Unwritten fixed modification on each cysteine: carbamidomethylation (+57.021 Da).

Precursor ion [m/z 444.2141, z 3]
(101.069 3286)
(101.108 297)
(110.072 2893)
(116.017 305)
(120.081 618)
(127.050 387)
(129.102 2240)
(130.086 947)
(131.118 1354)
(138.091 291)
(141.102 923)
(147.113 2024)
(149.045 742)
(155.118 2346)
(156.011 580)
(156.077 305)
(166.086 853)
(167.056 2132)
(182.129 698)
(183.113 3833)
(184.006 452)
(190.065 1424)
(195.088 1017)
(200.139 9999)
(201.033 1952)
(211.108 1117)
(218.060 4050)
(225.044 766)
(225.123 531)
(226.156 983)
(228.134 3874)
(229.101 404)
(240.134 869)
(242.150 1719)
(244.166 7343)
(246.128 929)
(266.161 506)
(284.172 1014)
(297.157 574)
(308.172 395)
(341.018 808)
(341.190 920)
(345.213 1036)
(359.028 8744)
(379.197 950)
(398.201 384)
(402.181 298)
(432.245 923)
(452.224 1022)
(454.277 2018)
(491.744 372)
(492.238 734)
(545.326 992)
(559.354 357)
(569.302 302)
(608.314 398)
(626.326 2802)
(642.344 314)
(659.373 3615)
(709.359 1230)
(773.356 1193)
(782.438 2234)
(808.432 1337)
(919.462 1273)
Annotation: 147.113 (y1 +K); 284.172 (y2 +H); 341.190 (y3 +G); 454.277 (y4 +L); 569.302 (y5 +D); 626.326 (y6 +G); 773.356 (y7 +M(ox)); 218.060 (b2 +GC); 129.102 (y1-18); 130.086 (y1-17); 266.161 (y2-18); 608.314 (y6-18); 709.359 (y7-64); 808.432 (y8-64); 491.744 (y9-18^2+); 492.238 (y9-17^2+); 190.065 (a2); 308.172 (int LGH); 402.181 (int CIQ); 101.108 (K immonium); 110.072 (H immonium)
Plausible peptides:
  GCIQVM(ox)GDLGHK (0.99)
Intensity explained: 27%
Protein match: Probable glycine dehydrogenase (decarboxylating) subunit 2 (gcvP2, S6A4C1)
Residues: 103-114
Observed mass: 1329.620 Da
Looks chimeric with: NLNLSTPK, charge 2, m/z 443.75; its peaks: 228.134 (b2); 244.166 (y2); 345.213 (y3); 432.245 (y4); 545.326 (y5); 659.373 (y6)

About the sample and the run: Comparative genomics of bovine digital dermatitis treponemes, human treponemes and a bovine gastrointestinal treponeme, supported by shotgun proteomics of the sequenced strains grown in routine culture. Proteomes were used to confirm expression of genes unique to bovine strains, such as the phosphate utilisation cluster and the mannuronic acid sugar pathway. Enzymatic digestion was performed using trypsin. MS/MS acquired on Q Exactive.